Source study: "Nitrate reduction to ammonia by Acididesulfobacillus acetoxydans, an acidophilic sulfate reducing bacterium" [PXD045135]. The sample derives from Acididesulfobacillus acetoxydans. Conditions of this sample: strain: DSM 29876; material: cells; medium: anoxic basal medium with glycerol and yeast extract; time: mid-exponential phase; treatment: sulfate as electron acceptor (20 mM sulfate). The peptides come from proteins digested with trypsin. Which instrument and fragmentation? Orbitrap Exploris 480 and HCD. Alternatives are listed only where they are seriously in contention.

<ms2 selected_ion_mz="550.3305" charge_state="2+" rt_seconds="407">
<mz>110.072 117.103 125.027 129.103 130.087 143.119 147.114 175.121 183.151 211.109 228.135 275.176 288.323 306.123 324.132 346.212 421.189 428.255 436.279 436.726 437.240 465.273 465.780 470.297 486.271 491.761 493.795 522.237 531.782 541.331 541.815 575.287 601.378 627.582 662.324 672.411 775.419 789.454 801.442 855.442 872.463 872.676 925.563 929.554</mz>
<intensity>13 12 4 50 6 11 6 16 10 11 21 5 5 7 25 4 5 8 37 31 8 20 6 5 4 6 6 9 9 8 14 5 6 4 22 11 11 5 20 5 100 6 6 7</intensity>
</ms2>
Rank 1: AVKEAALAAGAK (99%)
Monoisotopic mass: 1098.6397 Da | Precursor error: +6.1 ppm | Explained intensity: 30% | Protein match: Cell shape-determining protein MreB (mreB, A0A8S0W1K4) | Taxon: Acididesulfobacillus acetoxydans | Order taken from the database: A1-V2, A6-A8, G10-A11
Fragment matches: 147.114 = y1 | 275.176 = y3 | 346.212 = y4 | 601.378 = y7 | 672.411 = y8 | 801.442 = y9 | 929.554 = y10 | 465.273 = y10++ | 428.255 = b4 | 129.103 = y1-H2O | 130.087 = y1-NH3 | 143.119 = a2 | 541.331 = prec-H2O++ | 541.815 = prec-NH3++